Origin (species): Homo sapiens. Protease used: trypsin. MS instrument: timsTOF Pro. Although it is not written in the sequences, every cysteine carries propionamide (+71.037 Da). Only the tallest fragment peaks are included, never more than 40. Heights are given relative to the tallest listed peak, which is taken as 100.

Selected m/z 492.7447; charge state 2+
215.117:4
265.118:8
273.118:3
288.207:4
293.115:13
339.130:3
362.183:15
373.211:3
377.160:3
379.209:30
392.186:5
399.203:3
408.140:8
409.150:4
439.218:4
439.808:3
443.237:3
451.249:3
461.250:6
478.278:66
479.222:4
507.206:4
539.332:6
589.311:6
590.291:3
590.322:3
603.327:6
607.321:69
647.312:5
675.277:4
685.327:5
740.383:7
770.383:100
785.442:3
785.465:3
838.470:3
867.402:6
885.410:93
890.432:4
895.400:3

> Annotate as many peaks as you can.
379.209 (y3 +FGR); 478.278 (y4 +V); 607.321 (y5 +E); 770.383 (y6 +Y); 885.410 (y7 +D); 507.206 (b4); 362.183 (y3-17); 461.250 (y4-17); 589.311 (y5-18); 590.291 (y5-17); 867.402 (y7-18); 265.118 (internal YE-28); 293.115 (internal YE); 408.140 (internal DYE)

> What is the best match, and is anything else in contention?
VDYEVFGR, probability 99%

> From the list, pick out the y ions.
y3, y4, y5, y6 and y7.